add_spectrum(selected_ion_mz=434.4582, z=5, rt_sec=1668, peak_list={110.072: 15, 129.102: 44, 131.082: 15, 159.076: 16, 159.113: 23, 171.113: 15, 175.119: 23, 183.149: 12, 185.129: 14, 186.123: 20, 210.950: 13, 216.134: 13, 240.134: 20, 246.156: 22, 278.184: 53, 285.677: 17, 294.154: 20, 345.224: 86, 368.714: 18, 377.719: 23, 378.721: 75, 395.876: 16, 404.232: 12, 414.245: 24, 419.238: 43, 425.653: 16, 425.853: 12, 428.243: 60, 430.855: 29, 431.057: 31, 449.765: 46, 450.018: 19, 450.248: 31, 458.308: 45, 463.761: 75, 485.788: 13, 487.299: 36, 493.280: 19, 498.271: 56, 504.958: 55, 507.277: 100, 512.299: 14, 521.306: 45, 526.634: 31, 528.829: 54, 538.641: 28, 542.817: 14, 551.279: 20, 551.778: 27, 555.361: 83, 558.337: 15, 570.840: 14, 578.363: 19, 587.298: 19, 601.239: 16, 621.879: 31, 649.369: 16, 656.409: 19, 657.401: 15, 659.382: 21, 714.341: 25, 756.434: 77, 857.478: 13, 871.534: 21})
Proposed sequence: RRTGVPSTASVGKSKTPLVAR
Reliability: very strong
PTMs: none
Calculated mass: 2167.2549 Da
Matched intensity: 59%
Protein's organism: Homo sapiens
Measured neutral mass: 2167.255 Da
Stretches of unproven order: R1-V5, P6-S7, G12-K13, S14-K15
Fragment assignments: y1 (175.119) | y2 (246.156) | y3 (345.224) | y4 (458.308) | y5 (555.361) | y5(2+) (278.184) | y6 (656.409) | y8 (871.534) | y10(2+) (528.829) | y11(2+) (578.363) | y12(2+) (621.879) | y13(2+) (657.401) | b5(2+) (285.677) | b7(2+) (377.719) | b8(2+) (428.243) | b9(2+) (463.761) | b10(2+) (507.277) | b13(2+) (649.369) | b15(3+) (504.958) | b16(3+) (538.641) | b7-H2O(2+) (368.714) | b8-H2O(2+) (419.238) | b10-H2O(2+) (498.271) | precursor-H2O(5+) (430.855) | precursor-NH3(5+) (431.057) | precursor(4+) (542.817) | TG-CO internal (131.082) | TG internal (159.076) | VA internal (171.113) | GK internal (186.123) | KS internal (216.134) | RTGV internal (414.245)

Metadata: Sample species: Homo sapiens. These are HCD spectra.